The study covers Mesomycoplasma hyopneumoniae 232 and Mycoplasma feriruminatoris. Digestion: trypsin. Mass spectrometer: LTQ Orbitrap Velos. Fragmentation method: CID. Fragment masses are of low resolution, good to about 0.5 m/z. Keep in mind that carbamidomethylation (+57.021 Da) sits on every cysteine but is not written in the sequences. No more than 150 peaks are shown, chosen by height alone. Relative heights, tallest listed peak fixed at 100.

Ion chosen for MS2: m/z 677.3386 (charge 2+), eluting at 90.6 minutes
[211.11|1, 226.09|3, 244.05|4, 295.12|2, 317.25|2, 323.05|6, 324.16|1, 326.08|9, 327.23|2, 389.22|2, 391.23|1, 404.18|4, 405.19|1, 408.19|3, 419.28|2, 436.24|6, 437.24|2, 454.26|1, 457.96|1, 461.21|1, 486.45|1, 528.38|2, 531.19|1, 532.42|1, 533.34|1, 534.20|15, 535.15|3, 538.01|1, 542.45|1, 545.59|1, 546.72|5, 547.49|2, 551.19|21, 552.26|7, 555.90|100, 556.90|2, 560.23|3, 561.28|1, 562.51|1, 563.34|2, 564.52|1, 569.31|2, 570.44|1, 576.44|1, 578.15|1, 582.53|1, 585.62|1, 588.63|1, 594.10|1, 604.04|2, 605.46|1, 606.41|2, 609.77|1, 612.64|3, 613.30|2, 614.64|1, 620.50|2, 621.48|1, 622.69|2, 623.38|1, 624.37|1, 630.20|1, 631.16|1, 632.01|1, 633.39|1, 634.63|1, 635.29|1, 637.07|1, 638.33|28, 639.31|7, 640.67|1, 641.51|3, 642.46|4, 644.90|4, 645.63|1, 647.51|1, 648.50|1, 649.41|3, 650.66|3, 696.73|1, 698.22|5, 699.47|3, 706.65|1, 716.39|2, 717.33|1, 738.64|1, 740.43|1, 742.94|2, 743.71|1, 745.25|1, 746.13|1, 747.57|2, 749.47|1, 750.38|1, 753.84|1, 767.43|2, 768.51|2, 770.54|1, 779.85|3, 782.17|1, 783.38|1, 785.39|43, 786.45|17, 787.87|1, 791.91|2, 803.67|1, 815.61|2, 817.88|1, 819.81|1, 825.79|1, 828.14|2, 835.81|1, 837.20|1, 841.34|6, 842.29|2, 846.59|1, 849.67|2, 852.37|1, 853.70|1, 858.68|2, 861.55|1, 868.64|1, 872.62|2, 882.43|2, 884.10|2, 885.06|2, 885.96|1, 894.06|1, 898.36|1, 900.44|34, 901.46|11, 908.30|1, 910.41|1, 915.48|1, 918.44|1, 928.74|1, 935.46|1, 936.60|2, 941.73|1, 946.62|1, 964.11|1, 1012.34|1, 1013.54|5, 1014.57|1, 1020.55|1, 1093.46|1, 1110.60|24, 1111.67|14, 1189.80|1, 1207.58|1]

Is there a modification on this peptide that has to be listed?
The answer is no.

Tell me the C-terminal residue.
Residue: lysine (K).

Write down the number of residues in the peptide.
12 amino acid residues.

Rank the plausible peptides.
{"ENPLDFSFSGLK": "very strong, 99%"}

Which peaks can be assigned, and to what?
ion	m/z
y3	317.25
y4	404.18
y6	638.33
y7	785.39
y8	900.44
y9	1013.54
y10	1110.60
y10(2+)	555.90
b2	244.05
b5	569.31
y5-NH3	534.20
y10-H2O(2+)	546.72
b2-H2O	226.09
b3-H2O	323.05
b4-H2O	436.24
b6-H2O	698.22
b5-H2O or y5	551.19
y4 iso1	405.19
b4-H2O iso1	437.24
y5-NH3 iso1	535.15
b5 iso1	570.44
y6 iso1	639.31
y7 iso1	786.45
y8 iso1	901.46
y9 iso1	1014.57
y10 iso1	1111.67

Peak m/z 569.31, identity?
Peak m/z 569.31 -> b5: the first 5 residues (ENPLD), charge 1+.